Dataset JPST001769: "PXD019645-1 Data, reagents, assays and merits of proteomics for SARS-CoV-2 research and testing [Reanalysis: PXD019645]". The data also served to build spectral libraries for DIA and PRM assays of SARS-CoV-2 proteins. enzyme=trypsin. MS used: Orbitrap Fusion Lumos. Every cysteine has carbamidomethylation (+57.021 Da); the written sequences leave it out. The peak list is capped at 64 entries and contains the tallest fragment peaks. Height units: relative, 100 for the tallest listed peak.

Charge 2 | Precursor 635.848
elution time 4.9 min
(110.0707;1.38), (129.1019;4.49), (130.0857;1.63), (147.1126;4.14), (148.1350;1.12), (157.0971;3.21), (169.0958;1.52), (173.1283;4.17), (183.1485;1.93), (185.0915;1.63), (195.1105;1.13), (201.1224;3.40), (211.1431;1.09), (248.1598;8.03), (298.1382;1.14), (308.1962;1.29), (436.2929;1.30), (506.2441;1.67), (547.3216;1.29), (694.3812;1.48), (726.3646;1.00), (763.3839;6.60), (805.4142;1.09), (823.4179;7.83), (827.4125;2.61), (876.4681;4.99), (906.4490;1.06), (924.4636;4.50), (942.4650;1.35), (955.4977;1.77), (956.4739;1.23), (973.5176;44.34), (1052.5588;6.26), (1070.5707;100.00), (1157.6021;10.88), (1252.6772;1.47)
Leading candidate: ISPPIKEEETK
Confidence: almost certain
Mods: none
Bonds covered: 8 of 10
Precursor neutral mass: 1269.681 Da
Order taken from the database: K6-E7
Fragment assignments:
  129.1019 y1-H2O
  130.0857 y1-NH3
  147.1126 y1
  157.0971 int SP-CO
  173.1283 a2
  183.1485 int PI-CO
  185.0915 int SP
  195.1105 int PP
  201.1224 b2
  211.1431 int PI
  248.1598 y2
  308.1962 int PPI
  436.2929 int PPIK
  506.2441 y4
  726.3646 int PIKEEE
  763.3839 y6
  876.4681 y7
  973.5176 y8
  1052.5588 y9-H2O
  1070.5707 y9
  1157.6021 y10